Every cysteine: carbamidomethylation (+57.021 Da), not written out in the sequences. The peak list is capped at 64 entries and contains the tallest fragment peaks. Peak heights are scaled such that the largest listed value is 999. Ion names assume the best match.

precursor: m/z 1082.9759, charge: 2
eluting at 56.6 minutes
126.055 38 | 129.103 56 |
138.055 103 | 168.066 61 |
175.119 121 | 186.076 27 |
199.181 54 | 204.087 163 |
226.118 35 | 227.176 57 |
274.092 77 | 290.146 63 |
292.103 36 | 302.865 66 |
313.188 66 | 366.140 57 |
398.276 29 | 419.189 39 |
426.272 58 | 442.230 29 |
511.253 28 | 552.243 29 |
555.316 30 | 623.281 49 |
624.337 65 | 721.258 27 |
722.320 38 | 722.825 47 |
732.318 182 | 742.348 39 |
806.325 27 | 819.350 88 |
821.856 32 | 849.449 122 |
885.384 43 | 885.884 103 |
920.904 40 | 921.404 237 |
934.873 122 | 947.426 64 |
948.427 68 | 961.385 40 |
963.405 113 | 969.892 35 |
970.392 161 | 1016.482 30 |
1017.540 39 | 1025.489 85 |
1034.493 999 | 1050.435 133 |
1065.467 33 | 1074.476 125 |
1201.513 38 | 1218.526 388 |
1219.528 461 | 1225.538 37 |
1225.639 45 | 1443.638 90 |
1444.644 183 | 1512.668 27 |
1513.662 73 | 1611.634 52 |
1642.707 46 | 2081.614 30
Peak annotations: 175.119: y1 +R; 290.146: y2 +D; 419.189: y3 +E; 732.318: y6 +PSE; 963.405: y9 +GSS; 1050.435: y10 +S; 1218.526: y12 +PA; 1443.638: y14 +PQ; 969.892: y19^2; 227.176: b2 +LI; 426.272: b5 +AGA; 555.316: b6 +E; 722.320: b7 +S(+79.97); 947.426: b9 +PQ; 885.384: y18-H3PO4^2; 920.904: y19-H3PO4^2; 961.385: y19-NH3^2; 624.337: b7-H3PO4; 849.449: b9-H3PO4; 1017.540: b11-H3PO4; 1512.668: b16-H2O; 1513.662: b16-NH3; 199.181: a2; 398.276: a5; 313.188: internal IAGA; 948.427: b9 isotope; 1219.528: y12 isotope
What it could be:
- LIAGAES(+79.97)PQPASGSSPSEEDR (99%)
Modifications: phosphorylation on S7; Calculated mass: 2163.9321 Da; Error: +2.4 ppm; Intensity explained: 42%; Backbone bonds with an ion: 11 of 20; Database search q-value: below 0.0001; Source protein: Protein kinase C epsilon type (PRKCE, Q02156); Location: 323-343; Neutral mass: 2163.937 Da; Order not shown by the fragments: A3-A5, P8-Q9, P10-A11, G13-S15, P16-E18

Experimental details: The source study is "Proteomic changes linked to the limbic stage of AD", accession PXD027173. The origin of the sample is Homo sapiens. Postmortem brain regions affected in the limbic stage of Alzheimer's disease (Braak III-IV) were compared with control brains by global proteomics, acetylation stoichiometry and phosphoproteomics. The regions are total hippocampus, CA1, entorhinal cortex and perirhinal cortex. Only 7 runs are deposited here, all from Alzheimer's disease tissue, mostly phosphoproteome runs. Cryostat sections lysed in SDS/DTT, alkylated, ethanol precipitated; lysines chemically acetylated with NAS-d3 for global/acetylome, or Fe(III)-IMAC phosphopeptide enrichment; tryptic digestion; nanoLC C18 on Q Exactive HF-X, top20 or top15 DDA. The protein sample was treated with trypsin for digestion. Fragmentation = HCD.